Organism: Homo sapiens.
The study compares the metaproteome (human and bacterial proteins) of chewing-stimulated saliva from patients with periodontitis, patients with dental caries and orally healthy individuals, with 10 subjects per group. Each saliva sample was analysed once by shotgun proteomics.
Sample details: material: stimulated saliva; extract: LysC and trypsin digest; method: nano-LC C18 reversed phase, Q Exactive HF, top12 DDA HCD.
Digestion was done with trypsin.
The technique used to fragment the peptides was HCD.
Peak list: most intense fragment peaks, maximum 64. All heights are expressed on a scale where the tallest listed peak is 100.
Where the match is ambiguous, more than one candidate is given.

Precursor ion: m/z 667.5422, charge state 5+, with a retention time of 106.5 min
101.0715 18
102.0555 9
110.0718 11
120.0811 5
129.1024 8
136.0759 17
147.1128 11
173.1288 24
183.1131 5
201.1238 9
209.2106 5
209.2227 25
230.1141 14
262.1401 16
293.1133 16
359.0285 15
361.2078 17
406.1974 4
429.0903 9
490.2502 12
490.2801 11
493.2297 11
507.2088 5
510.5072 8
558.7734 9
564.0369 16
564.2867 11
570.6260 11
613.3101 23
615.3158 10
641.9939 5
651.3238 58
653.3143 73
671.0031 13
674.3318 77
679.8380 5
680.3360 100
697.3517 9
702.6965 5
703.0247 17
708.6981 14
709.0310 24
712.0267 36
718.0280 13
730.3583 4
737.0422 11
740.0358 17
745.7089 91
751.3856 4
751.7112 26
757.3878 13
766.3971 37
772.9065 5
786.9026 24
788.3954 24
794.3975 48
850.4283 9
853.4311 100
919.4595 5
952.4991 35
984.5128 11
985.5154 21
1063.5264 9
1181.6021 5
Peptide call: RATTEDRNTALETLHQNSITQVSIYEVDK selected as M+1
Posterior probability: 90%
PTMs: none
Calculated mass: 3331.6644 Da
Intensity explained: 61%
Cleavages seen: 19 of 28
Source protein: Actin-related protein 2/3 complex subunit 1A (ARPC1A, Q92747)
Protein positions: 309-337
Species: Homo sapiens
Precursor neutral mass: 3332.675 Da (M+1 peak)
Fragment annotation: Q immonium = 101.0715; E immonium = 102.0555; H immonium = 110.0718; y1-H2O = 129.1024; Y immonium = 136.0759; y1 = 147.1128; internal SI-CO = 173.1288; internal SI-H2O = 183.1131; internal SI = 201.1238; internal TQ = 230.1141; y2 = 262.1401; internal YE = 293.1133; y3 = 361.2078; internal IYE = 406.1974; y4 = 490.2502; internal SIYE = 493.2297; internal YEVD = 507.2088; b10^2 = 558.7734; b15^3 = 570.6260; b16^3 = 613.3101; b11^2 = 615.3158; b17^3 = 651.3238; y5 = 653.3143; b12^2 = 679.8380; b18^3 = 680.3360; b19^3 = 718.0280; b13^2 = 730.3583; b20^3 = 751.7112; y6 = 766.3971; b14^2 = 786.9026; b21^3 = 794.3975; y7 = 853.4311; b16^2 = 919.4595; y8 = 952.4991; y9-NH3 = 1063.5264; y10 = 1181.6021